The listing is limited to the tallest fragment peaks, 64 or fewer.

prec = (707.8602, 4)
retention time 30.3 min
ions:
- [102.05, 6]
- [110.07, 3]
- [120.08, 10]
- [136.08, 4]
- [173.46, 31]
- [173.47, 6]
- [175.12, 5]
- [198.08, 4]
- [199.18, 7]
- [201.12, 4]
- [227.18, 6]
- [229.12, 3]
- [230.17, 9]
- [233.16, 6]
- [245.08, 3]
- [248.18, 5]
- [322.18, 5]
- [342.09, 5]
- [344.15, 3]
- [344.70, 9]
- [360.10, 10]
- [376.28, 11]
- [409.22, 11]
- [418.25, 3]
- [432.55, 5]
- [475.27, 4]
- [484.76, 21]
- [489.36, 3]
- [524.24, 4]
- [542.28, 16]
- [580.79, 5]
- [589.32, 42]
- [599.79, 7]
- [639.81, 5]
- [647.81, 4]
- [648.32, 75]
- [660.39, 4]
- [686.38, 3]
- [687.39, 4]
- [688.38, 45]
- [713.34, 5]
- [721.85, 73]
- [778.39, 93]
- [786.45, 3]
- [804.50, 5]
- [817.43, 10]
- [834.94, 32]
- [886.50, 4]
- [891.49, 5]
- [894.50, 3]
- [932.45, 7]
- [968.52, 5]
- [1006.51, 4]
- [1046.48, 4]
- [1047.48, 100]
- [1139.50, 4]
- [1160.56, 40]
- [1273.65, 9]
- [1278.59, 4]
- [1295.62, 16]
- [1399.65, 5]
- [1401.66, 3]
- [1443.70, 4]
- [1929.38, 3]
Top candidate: [TMT6plex]-TSGNVEDDLIIFPDDC[Carbamidomethyl]EFK[TMT6plex]R
Match confidence: 0.99
Mods: a TMT 6/10/11-plex tag on the N-terminus, carbamidomethylation on C16 and a TMT 6/10/11-plex tag on K19; Explained intensity: 81%; Bond coverage: 15 of 19; Source protein: Proteasomal ubiquitin receptor ADRM1 (ADRM1, Q16186); Residues: 65-84; Organism: Homo sapiens
Peaks accounted for: 175.12: y_1, 968.52: y_5, 484.76: y_5++, 542.28: y_6++, 599.79: y_7++, 1295.62: y_8, 648.32: y_8++, 432.55: y_8+++, 721.85: y_9++, 778.39: y_10++, 834.94: y_11++, 1006.51: y_14++, 418.25: b_2, 475.27: b_3, 589.32: b_4, 688.38: b_5, 817.43: b_6, 932.45: b_7, 1047.48: b_8, 1160.56: b_9, 1273.65: b_10, 1278.59: y_8-NH3, 639.81: y_8-NH3++, 713.34: y_9-NH3++, 660.39: a_5, 199.18: LI-CO internal, 201.12: VE-CO internal, 227.18: LI internal, 229.12: VE internal, 245.08: ED internal, 342.09: EDD-H2O internal, 344.15: VED internal, 360.10: EDD internal, 102.05: imm(E), 120.08: imm(F), 230.17: intact tag

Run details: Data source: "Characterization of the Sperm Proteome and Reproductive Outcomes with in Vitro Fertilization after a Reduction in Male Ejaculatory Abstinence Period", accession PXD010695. Species sampled: Homo sapiens. Sample conditions: material: sperm from semen; clinical group: normal. Protein cleavage by trypsin. The mass spectrometer used was Orbitrap Fusion, with HCD as the fragmentation method.